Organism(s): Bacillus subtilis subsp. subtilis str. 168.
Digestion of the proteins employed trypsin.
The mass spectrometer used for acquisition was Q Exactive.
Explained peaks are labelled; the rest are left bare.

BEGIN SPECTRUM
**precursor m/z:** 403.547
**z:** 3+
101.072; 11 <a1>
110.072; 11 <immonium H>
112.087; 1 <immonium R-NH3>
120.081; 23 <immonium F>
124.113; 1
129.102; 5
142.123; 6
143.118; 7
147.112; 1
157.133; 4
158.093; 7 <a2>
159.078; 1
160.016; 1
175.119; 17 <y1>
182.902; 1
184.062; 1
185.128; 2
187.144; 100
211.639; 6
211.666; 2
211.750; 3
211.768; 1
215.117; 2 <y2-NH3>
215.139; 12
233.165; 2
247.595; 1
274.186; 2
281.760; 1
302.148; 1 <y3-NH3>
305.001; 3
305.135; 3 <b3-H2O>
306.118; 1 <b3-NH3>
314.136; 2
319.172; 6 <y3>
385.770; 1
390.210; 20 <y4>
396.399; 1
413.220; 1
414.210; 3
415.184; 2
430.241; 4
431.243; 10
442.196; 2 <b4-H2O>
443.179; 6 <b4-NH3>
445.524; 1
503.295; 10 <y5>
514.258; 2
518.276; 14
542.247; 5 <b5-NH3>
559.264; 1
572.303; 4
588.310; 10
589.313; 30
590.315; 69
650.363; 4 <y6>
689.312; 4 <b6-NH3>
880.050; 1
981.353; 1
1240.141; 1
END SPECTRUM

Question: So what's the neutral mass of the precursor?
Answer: Take the m/z, subtract 1.00728, multiply what remains by 3, and you get 1207.619 Da.

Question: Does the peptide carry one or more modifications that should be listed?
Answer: No, there is none to report.

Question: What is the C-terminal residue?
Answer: Residue: arginine (R).

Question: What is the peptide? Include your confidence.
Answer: QGHHVFIASGR - almost certain, 99%

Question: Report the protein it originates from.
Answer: Putative phosphatase YkrA (ykrA, Q45494), residues 35 to 45.

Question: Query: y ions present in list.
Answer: y1, y3, y4, y5 and y6.

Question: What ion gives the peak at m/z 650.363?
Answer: The signal at m/z 650.363 corresponds to y6, namely the last 6 residues (FIASGR), charge 1+.